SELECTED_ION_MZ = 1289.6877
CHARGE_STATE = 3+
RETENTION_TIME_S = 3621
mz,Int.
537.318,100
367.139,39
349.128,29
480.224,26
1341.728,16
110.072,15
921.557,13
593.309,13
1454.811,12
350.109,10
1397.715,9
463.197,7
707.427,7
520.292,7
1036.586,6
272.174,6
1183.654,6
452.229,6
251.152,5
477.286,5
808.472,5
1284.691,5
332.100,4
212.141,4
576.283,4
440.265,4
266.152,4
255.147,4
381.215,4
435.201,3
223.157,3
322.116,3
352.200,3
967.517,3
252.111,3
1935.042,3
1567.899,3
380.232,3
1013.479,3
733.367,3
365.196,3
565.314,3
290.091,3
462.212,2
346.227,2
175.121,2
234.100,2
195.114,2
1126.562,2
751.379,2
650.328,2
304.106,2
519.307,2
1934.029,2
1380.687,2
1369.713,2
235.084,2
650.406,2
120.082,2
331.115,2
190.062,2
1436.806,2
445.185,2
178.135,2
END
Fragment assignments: 175.121 is y1, 272.174 is y2, 440.265 is y4, 537.318 is y5, 650.406 is y6, 707.427 is y7, 808.472 is y8, 921.557 is y9, 1036.586 is y10, 1183.654 is y11, 1341.728 is y24 2+, 520.292 is y5-NH3, 477.286 is b5-H2O, 255.147 is a3, 1934.029 is prec 2+, 195.114 is internal PP, 266.152 is internal PPA, 120.082 is immonium F
Assignment: QPGVLIQ(+0.98)VYEGERAMTKDNNLLGRFDLTGIPPAPR [0.35]; else QPGVLIQVYEGERAMTKDNN(+0.98)LLGRFDLTGIPPAPR [0.25]; else QPGVLIQVYEGERAMTKDN(+0.98)NLLGRFDLTGIPPAPR [0.20]; else QPGVLIQVYEGERAMTKDNNLLGRFDLTGIPPAPR picked at isotope +1 [0.05]
From protein: Heat shock 70 kDa protein 1-like (HSPA1L, P34931)
Neutral mass: 3866.041 Da

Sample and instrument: Taxon: Homo sapiens. MS/MS fragmentation: HCD.